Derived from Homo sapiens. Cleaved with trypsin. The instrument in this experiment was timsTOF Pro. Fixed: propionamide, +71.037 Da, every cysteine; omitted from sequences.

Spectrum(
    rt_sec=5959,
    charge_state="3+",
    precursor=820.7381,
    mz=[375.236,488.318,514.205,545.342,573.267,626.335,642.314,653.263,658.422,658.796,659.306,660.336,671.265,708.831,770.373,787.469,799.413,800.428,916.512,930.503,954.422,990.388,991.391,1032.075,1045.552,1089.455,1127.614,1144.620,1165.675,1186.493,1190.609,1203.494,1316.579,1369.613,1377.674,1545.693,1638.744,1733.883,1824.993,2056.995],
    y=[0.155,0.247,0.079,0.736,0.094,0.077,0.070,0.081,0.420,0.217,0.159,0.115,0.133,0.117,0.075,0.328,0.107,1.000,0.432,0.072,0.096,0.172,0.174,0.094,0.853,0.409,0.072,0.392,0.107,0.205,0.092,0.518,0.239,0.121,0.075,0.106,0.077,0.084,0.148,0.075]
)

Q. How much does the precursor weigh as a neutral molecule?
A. 2459.192 Da, the result of (m/z minus 1.00728) times 3.

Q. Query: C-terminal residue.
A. Arginine, written R.

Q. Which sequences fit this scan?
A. TYTM(+15.99)GTGFDVNIVEEELGIISR, probability 99%

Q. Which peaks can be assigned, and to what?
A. 375.236 [y3], 488.318 [y4], 545.342 [y5], 653.263 [b6-H2O], 658.422 [y6], 671.265 [b6], 787.469 [y7], 916.512 [y8], 990.388 [b9], 991.391 [b9 isotope], 1045.552 [y9], 1089.455 [b10], 1144.620 [y10], 1203.494 [b11], 1316.579 [b12]

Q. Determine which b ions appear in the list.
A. b6, b9, b10, b11 and b12.